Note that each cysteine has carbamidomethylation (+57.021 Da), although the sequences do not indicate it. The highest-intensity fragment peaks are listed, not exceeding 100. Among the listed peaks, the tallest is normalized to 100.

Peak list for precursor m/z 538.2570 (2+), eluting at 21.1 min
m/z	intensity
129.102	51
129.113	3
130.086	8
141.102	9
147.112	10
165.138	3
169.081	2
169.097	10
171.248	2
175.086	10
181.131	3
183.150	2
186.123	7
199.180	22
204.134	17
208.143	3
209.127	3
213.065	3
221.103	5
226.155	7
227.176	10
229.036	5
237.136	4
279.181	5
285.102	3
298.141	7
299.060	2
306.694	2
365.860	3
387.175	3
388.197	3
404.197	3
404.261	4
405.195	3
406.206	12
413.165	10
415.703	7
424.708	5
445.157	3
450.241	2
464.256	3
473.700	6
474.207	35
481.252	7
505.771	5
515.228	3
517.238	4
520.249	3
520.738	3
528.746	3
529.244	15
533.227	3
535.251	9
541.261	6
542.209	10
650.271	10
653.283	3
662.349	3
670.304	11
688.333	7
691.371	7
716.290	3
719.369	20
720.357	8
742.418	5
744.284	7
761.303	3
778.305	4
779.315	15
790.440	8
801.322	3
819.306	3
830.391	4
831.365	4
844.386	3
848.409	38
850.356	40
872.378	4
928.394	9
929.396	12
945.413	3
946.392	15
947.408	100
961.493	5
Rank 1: KPAEDEW(+15.99)GK
Assignment confidence: 90%
Elemental formula: C47H70N12O17; Mass error: +1.2 ppm; Share of listed intensity explained: 60%; Cleavages seen: 8 of 8; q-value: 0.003; From protein: Ferritin light chain (FTL, P02792); Location: 84-92; Organism: Homo sapiens; Observed mass: 1074.499 Da; Residues whose order the peaks leave open: none
Marked peaks: 129.102: y1-18; 130.086: y1-17; 141.102: int PA-28; 147.112: y1; 169.097: int PA; 186.123: y2-18; 204.134: y2; 208.143: b2-18; 209.127: b2-17; 226.155: b2; 279.181: b3-18; 298.141: int PAE; 388.197: y3-18; 406.206: y3; 413.165: int PAED; 445.157: int AEDE; 474.207: y8^2; 517.238: y4-18; 529.244: p-18^2; 535.251: y4; 541.261: b5; 542.209: int PAEDE; 650.271: y5; 653.283: b6-17; 670.304: b6; 744.284: int PAEDEW(+15.99); 761.303: y6-18; 779.315: y6; 844.386: a7; 850.356: y7; 872.378: b7; 929.396: b8; 947.408: y8

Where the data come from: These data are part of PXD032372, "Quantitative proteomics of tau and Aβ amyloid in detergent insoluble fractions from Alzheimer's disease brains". Species: Homo sapiens. Sample conditions: material: frontal cortex; clinical group: Alzheimer's disease. Digestion: trypsin. The peptide ions were fragmented by HCD; the mass spectrometer was Orbitrap Eclipse.